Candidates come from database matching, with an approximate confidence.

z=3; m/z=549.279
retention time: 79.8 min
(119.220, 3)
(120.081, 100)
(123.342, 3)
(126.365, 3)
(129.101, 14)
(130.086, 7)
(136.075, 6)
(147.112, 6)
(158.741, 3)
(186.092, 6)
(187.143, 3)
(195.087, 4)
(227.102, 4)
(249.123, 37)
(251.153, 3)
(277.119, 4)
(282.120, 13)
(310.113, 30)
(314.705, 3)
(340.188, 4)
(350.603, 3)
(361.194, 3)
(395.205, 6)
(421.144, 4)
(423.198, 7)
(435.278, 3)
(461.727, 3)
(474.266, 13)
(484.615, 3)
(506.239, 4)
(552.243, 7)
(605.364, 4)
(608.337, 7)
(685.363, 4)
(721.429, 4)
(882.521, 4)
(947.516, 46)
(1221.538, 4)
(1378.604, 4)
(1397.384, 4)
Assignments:
m/z 147.11: y1
m/z 608.34: y5
m/z 721.43: y6
m/z 947.52: y8
m/z 474.27: y8++
m/z 685.36: y12++
m/z 277.12: b2
m/z 129.10: y1-H2O
m/z 130.09: y1-NH3
m/z 249.12: a2
m/z 195.09: int GH
m/z 227.10: int PE
m/z 310.11: int DGH
m/z 340.19: int LPE
m/z 423.20: int DGHL
m/z 120.08: imm(F)
m/z 136.08: imm(Y)
Ranking:
1) FEDGHLPEIYNAIK (prob. 90%)
PTMs: none
Formula: C76H112N18O23
Theoretical neutral mass: 1644.8148 Da
Intensity explained: 76%
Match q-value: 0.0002
Protein match: ATP synthase subunit beta (atpD, P37809)
Taxon: Bacillus subtilis
Neutral mass: 1644.815 Da
Order not shown by the fragments: F1-E2, D3-L6, P7-E8, Y10-I13

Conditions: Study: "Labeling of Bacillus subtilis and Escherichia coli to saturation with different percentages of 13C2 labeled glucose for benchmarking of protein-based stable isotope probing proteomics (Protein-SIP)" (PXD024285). Species in the dataset: Escherichia coli and Bacillus subtilis subsp. subtilis 6051-HGW. Experimental condition: strain: ATCC 6051; material: cells; medium: Bacillus minimal medium with glucose; treatment: glucose-2-13C labeling; dose: 0% 13C2 glucose (natural abundance). Protease used: trypsin. Instrument: Q Exactive Plus; fragmentation: HCD.